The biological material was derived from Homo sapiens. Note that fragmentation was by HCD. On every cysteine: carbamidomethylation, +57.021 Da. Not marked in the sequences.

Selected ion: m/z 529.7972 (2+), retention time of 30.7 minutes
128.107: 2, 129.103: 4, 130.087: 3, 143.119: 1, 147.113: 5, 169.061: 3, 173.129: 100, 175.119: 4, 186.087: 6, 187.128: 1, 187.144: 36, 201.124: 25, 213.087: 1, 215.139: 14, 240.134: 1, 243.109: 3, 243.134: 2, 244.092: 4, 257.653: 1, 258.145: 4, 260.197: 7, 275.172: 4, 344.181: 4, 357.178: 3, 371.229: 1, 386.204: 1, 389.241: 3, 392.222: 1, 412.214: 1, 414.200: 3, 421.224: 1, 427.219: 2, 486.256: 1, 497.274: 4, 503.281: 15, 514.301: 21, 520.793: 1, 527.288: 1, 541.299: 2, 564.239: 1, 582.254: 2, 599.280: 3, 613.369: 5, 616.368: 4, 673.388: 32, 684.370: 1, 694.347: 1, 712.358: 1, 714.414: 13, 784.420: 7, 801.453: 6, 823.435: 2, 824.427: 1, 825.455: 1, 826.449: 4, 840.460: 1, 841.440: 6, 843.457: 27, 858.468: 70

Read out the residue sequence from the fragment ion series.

Precursor m/z 529.7972 at 2+ works out to 1057.580 Da neutral mass.

y series, read from the C-terminus, starting from water plus a proton (19.018):
y1 147.113: +128.095 = K
y2 260.197: +113.084 = L/I
y3 389.241: +129.044 = E
y4 503.281: +114.040 = N
y5 616.368: +113.087 = L/I
y6 673.388: +57.020 = G
y7 801.453: +128.065 = Q
y8 858.468: +57.015 = G
Subtract the last y ion from the whole peptide (MH+): 200.12 = a gap that fits L/I + S, or T + V (order open)

b series, read from the N-terminus, beginning at a proton (1.007):
b2 201.124: +200.117 = a gap that fits L/I + S, or T + V (order open)
b3 258.145: +57.021 = G
b4 386.204: +128.059 = Q

Together the steps give {200.117}GQGLNELK, with each open stretch written as its mass. Each L may be isoleucine.

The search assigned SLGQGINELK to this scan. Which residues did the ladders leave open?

200.117 Da is SL, whose residues add up to 200.116.
The whole peptide comes to 1057.577 Da, against 1057.580 measured.

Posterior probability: 99%
Peak labels: {"y1-H2O": 129.103, "y1-NH3": 130.087, "y1": 147.113, "a2": 173.129, "internal-GQ": 186.087, "b2": 201.124, "internal-EL-CO": 215.139, "b3-H2O": 240.134, "internal-GQG": 243.109, "internal-EL": 243.134, "internal-NE": 244.092, "b3": 258.145, "y2": 260.197, "internal-INE": 357.178, "y3-H2O": 371.229, "b4": 386.204, "y3": 389.241, "y7-H2O^2+": 392.222, "internal-GINE": 414.200, "y8-NH3^2+": 421.224, "y4-NH3": 486.256, "y4": 503.281, "precursor-H2O^2+": 520.793, "y5": 616.368, "y6": 673.388, "y7-NH3": 784.420, "y7": 801.453, "y8-H2O": 840.460, "y8-NH3": 841.440, "y8": 858.468}